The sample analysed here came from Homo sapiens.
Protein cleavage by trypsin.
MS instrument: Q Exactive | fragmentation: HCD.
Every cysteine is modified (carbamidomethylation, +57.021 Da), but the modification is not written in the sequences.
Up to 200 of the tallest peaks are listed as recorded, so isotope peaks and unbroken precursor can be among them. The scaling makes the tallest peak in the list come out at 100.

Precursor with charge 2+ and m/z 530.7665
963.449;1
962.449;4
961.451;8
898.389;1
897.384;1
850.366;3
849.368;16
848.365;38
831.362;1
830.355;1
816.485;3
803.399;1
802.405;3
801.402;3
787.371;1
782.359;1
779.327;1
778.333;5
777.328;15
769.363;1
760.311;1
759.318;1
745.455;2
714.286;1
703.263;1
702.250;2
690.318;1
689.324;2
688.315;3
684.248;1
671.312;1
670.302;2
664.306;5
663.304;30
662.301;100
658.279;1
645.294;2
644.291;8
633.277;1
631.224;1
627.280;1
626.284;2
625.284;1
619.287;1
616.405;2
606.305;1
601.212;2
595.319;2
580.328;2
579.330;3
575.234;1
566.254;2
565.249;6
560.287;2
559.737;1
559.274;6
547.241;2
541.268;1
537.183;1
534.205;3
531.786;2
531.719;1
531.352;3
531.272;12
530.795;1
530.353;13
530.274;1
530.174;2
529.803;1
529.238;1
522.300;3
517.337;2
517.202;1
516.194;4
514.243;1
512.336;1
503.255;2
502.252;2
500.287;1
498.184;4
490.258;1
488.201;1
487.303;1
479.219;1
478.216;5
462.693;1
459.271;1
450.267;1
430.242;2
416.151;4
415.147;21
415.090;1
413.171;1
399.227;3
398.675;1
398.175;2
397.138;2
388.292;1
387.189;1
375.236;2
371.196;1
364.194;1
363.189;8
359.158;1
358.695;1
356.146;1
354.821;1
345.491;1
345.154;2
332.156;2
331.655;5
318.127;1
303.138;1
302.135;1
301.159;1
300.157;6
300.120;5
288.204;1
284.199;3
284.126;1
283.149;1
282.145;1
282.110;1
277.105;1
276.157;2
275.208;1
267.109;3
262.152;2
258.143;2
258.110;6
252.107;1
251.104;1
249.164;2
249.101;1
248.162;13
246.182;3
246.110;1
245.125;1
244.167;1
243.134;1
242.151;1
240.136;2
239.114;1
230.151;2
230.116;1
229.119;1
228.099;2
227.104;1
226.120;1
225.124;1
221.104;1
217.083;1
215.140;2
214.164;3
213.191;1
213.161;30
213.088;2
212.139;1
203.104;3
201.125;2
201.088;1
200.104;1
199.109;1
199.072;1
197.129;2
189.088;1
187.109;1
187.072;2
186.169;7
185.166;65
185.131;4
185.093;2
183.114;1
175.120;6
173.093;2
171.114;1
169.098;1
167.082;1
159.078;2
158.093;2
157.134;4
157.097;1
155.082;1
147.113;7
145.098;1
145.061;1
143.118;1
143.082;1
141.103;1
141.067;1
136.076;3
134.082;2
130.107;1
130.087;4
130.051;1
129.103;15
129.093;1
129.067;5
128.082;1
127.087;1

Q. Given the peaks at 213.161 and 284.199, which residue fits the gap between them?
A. They sit 71.038 apart, and that matches alanine (A) (residue mass 71.037).

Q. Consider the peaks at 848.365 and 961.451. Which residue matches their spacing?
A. That is a gap of 113.086, so it matches leucine or isoleucine (L/I) (residue mass 113.084).

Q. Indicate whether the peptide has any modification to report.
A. No, none.

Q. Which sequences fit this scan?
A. VLADPSDDTK
Confidence in the match: 90%

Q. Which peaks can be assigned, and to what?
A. 662.30 y6 | 185.17 a2 | 848.37 y8 | 213.16 b2 | 663.30 y6 isotope | 415.15 internal DPSD | 849.37 y8 isotope | 129.10 y1-18 | 777.33 y7 | 248.16 y2 | 644.29 y6-18 | 363.19 y3 | 961.45 y9 | 147.11 y1 | 186.17 a2 isotope | 565.25 y5 | 300.16 internal LAD | 478.22 y4 | 778.33 y7 isotope | 300.12 internal DPS | 664.31 y6 2nd isotope | 331.66 y6^2+ | 962.45 y9 isotope | 185.13 internal LA | 157.13 internal LA-28 | 516.19 internal PSDDT | 130.09 y1-17 | 416.15 internal DPSD isotope | 850.37 y8 2nd isotope | 214.16 b2 isotope | 284.20 b3 | 399.23 b4 | 645.29 y6-18 isotope | 547.24 y5-18 | 187.07 internal AD | 185.09 internal PS | 159.08 internal AD-28 | 213.09 internal DP | 249.16 y2 isotope | 332.16 y6^2+ isotope | 566.25 y5 isotope | 230.15 y2-18 | 759.32 y7-18 | 830.36 y8-18 | 301.16 internal LAD isotope | 284.13 internal ADP | 282.11 internal DPS-18 | 157.10 internal PS-28 | 517.20 internal PSDDT isotope | 167.08 internal PS-18 | 189.09 internal DT-28 | 479.22 y4 isotope | 831.36 y8-18 isotope | 199.07 internal DT-18 | 963.45 y9 2nd isotope | 364.19 y3 isotope | 217.08 internal DT | 130.11 y1-18 isotope